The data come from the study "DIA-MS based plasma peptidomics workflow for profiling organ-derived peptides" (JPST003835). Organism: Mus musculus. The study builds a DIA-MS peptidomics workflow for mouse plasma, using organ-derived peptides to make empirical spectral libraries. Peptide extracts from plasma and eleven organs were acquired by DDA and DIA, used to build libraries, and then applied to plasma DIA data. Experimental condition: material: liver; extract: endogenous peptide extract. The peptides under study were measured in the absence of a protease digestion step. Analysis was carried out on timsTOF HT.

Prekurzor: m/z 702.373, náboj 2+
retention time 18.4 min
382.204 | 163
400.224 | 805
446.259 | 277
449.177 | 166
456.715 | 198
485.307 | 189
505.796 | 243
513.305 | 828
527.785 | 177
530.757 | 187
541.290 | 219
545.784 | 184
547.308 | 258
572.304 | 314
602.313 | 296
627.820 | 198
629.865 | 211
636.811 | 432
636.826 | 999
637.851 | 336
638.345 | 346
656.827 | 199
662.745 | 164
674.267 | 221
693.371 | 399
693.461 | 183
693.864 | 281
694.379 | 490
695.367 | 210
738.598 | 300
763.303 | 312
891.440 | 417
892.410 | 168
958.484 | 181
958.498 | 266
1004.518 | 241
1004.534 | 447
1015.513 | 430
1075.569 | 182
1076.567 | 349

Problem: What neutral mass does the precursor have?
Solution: The neutral mass is 1402.731 Da, from (m/z − 1.00728) × 2.

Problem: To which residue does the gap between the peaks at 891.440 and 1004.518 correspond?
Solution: That is a gap of 113.078, so it matches leucine or isoleucine (L/I) (residue mass 113.084).

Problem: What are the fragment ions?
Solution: 446.259 = y4, 547.308 = y5, 891.440 = y8, 1004.518 = y9, 1075.569 = y10, 637.851 = y12^2, 400.224 = b4, 513.305 = b5, 958.484 = b9, 1015.513 = b10, 572.304 = b11^2, 636.826 = b12^2, 382.204 = b4-H2O, 627.820 = b12-H2O^2, 485.307 = a5, 693.371 = precursor-H2O^2, 693.864 = precursor-NH3^2

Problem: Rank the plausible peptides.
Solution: [Acetyl]-SAKAISEQTGKEL
Chance of being right: 99%

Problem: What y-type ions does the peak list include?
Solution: y4, y5, y8, y9, y10 and y12.

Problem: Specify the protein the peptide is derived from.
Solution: ATP-citrate synthase (Acly, Q91V92), residues 2 to 14.